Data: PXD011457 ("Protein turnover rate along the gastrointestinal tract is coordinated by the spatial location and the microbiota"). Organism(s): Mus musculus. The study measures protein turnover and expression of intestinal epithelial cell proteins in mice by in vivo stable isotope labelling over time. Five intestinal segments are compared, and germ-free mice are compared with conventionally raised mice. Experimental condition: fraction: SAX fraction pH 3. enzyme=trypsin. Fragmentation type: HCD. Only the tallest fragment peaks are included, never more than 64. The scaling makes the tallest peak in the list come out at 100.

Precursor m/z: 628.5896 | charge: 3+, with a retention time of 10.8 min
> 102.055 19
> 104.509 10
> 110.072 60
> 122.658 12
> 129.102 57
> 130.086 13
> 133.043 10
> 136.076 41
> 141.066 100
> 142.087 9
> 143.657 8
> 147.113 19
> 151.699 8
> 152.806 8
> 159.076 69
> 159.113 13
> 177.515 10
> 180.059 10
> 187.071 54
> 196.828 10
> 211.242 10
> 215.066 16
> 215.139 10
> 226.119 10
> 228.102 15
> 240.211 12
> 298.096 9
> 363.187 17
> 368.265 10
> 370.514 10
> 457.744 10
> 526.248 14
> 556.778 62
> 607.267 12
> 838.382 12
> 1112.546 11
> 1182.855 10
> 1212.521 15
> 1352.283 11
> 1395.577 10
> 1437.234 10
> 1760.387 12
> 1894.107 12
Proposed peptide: GETSC[+57.0215]HPC[+57.0215]DADKYSEK (highly likely, 90%)
PTMs: carbamidomethylation on C5 and carbamidomethylation on C8; Intensity explained: 45%; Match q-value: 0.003; Organism: Mus musculus; Measured neutral mass: 1882.747 Da; Residues the ladder does not order: G1-E2, T3-H6, P7-K12, S14-E15
Assignments: {"immonium E": 102.055, "immonium H": 110.072, "y1-H2O": 129.102, "y1-NH3": 130.086, "immonium C(cam)": 133.043, "immonium Y": 136.076, "y1": 147.113, "a2": 159.076, "b2": 187.071, "y3": 363.187, "y4": 526.248, "y10": 1212.521}